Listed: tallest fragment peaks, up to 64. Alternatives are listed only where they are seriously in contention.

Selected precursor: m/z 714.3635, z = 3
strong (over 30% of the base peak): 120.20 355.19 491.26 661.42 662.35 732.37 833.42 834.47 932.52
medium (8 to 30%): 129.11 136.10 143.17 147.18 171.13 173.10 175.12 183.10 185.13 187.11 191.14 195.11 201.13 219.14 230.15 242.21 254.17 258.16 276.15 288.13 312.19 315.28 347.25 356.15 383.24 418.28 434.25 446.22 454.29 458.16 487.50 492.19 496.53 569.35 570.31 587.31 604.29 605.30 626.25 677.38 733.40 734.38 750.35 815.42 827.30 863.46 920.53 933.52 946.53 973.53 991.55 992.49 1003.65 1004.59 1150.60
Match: ETGLADYIGAFAVTAGLGSAEK
Conf.: high, 99%
PTMs: none; Chemical formula: C95H149N23O33; Monoisotopic mass: 2140.0688 Da; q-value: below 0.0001; Protein: Methionine synthase (metH, A0QZX6); Neutral mass: 2140.069 Da; Residues the ladder does not order: E1-G3, L4-D6
Peak assignments: immonium F 120.20 | y1-H2O 129.11 | immonium Y 136.10 | y1 147.18 | y2-H2O 258.16 | y2 276.15 | b3 288.13 | y3 347.25 | b4-H2O 383.24 | y4 434.25 | b5-H2O 454.29 | y5 491.26 | y5 M+1 492.19 | b6 587.31 | y6 604.29 | y7 661.42 | y7 M+1 662.35 | y8 732.37 | y8 M+1 733.40 | b7 750.35 | y9-H2O 815.42 | y9 833.42 | y9 M+1 834.47 | b8 863.46 | b9 920.53 | y10 932.52 | b10-H2O 973.53 | b10 991.55 | b10 M+1 992.49 | y11 1003.65 | y11 M+1 1004.59 | y12 1150.60

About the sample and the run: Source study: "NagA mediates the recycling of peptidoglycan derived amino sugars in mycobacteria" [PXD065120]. Taxonomy: Mycolicibacterium smegmatis. The sample: material: whole cells; medium: Middlebrook 7H9; time: mid-exponential phase (OD600 0.8); genotype: wild type. Digestion: trypsin. The instrument was Orbitrap Fusion. Expect fragment mass errors of up to 0.5 m/z.